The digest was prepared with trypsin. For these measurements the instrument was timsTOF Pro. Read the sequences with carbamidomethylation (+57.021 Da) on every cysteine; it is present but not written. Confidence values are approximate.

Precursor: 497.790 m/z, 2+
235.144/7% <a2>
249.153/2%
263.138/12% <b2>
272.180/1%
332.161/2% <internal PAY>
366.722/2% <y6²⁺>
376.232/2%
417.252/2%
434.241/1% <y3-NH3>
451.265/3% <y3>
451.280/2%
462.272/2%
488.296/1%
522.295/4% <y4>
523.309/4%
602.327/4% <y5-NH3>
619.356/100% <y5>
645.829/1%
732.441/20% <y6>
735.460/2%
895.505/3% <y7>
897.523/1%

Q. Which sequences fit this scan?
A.
  VYIPAYIR 0.99